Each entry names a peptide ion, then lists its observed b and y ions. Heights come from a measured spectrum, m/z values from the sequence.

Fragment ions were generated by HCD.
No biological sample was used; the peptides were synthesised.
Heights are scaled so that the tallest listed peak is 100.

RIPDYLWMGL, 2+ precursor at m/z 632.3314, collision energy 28
132.102 18 y1
189.123 29 y2
270.192 6 b2
320.164 21 y3
379.713 3 b6^2+
472.753 10 b7^2+
482.272 6 b4
506.243 7 y4
538.273 2 b8^2+
566.784 9 b9^2+
645.336 14 b5
758.420 75 b6
944.499 100 b7
1075.539 38 b8
1132.561 19 b9

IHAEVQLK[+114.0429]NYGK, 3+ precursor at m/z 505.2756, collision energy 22
147.113 13 y1
204.134 30 y2
251.150 59 b2
322.187 7 b3
339.682 47 b6^2+
362.193 24 y5^2+
367.198 24 y3
396.224 9 b7^2+
418.735 39 y6^2+
451.230 27 b4
481.241 84 y4
482.764 13 y7^2+
517.293 30 b8^2+
532.298 20 y8^2+
550.298 69 b5
574.315 13 b9^2+
596.820 6 y9^2+
632.338 94 y10^2+
655.846 14 b10^2+
678.357 90 b6
684.357 6 b11^2+
700.868 54 y11^2+
723.378 100 y5
791.441 33 b7
836.462 81 y6
964.521 9 y7

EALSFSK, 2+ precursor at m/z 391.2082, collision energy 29
147.113 19 y1
201.087 6 b2
234.145 55 y2
291.168 6 y5^2+
381.213 35 y3
468.245 100 y4
581.329 32 y5
652.366 6 y6

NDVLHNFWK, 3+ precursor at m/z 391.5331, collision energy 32
147.113 32 y1
230.077 8 b2
240.634 5 y3^2+
329.146 2 b3
333.192 34 y2
366.185 100 y5^2+
422.727 67 y6^2+
472.261 6 y7^2+
480.261 14 y3
529.775 2 y8^2+
579.289 6 b5
594.303 41 y4
693.331 1 b6
731.362 30 y5
844.446 7 y6

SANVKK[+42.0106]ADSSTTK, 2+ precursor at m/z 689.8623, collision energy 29
147.113 15 y1
159.076 12 b2
248.160 22 y2
273.119 60 b3
349.208 13 y3
372.188 46 b4
436.240 10 y4
472.246 3 b9^2+
504.272 27 y9^2+
523.272 62 y5
553.806 24 y10^2+
610.828 66 y11^2+
638.299 21 y6
646.346 12 y12^2+
670.388 20 b6
709.336 49 y7
741.425 12 b7
856.452 40 b8
879.442 100 y8
943.484 7 b9
1007.537 80 y9
1030.516 4 b10
1106.605 14 y10
1131.564 4 b11
1220.648 7 y11
1232.612 3 b12

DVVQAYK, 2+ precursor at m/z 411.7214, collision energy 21
147.113 3 y1
215.103 37 b2
304.674 9 y5^2+
310.176 4 y2
314.171 4 b3
354.208 2 y6^2+
381.213 8 y3
509.272 19 y4
513.267 2 b5
608.340 100 y5

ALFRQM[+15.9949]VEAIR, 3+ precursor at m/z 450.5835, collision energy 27
175.119 4 y1
185.128 8 b2
359.240 7 y3
382.200 2 b6^2+
488.283 11 y4
509.777 8 y8^2+
583.311 100 y9^2+
587.351 5 y5
616.357 1 b5
639.853 9 y10^2+
763.392 2 b6

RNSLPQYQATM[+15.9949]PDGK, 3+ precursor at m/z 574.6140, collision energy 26
147.113 2 y1
204.134 9 y2
236.137 3 b4^2+
284.664 14 b5^2+
332.652 3 y6^2+
348.693 17 b6^2+
358.183 5 b3
368.171 4 y7^2+
416.214 31 y4
430.225 22 b7^2+
432.200 5 y8^2+
471.267 100 b4
494.254 7 b8^2+
513.732 9 y9^2+
529.773 11 b9^2+
563.249 10 y5
568.320 2 b5
626.287 11 y11^2+
664.297 29 y6
696.379 93 b6
735.334 66 y7
859.442 22 b7
863.393 27 y8
987.501 6 b8
1026.456 21 y9

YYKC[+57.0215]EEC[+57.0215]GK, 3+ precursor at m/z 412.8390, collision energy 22
147.113 2 y1
204.134 3 y2
327.134 2 b2
364.165 9 y3
372.655 2 b5^2+
437.176 2 b6^2+
455.691 47 y7^2+
493.208 6 y4
537.223 100 y8^2+
622.250 3 y5
782.281 13 y6

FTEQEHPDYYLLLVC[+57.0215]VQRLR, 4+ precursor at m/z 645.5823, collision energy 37
175.119 13 y1
249.123 7 b2
288.203 2 y2
416.235 2 y6^2+
465.769 7 y7^2+
522.311 8 y8^2+
578.853 15 y9^2+
603.334 3 y14^3+
635.395 12 y10^2+
649.021 3 y15^3+
716.927 8 y11^2+
777.735 2 y18^3+
798.458 26 y12^2+
811.418 7 y19^3+
831.462 6 y6
855.972 11 y13^2+
904.498 100 y14^2+
930.530 3 y7
973.027 11 y15^2+
1037.549 8 y16^2+
1043.614 2 y8

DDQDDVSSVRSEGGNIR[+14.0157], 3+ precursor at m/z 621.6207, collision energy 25
189.135 2 y1
231.061 15 b2
359.120 12 b3
451.744 12 y8^2+
474.147 5 b4
501.278 5 y9^2+
530.305 4 y5
544.794 21 y10^2+
588.310 94 y11^2+
589.174 5 b5
637.844 35 y12^2+
688.242 3 b6
695.358 49 y13^2+
746.379 4 y7
752.871 100 y14^2+
816.900 30 y15^2+

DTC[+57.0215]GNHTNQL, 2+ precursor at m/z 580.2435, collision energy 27
132.102 14 y1
217.082 44 b2
260.160 16 y2
377.113 10 b3
450.667 20 b8^2+
472.206 36 y8^2+
514.696 100 b9^2+
522.730 7 y9^2+
685.236 14 b6
726.353 6 y6
783.374 42 y7
786.284 14 b7
900.326 44 b8
943.405 45 y8
1028.385 30 b9

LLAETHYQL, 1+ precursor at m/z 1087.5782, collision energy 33
227.175 13 b2
260.160 4 y2
298.213 10 b3
423.224 11 y3
427.255 9 b4
528.303 17 b5
560.283 64 y4
661.330 37 y5
665.362 98 b6
790.373 11 y6
828.425 100 b7
861.410 20 y7
956.484 50 b8
974.494 14 y8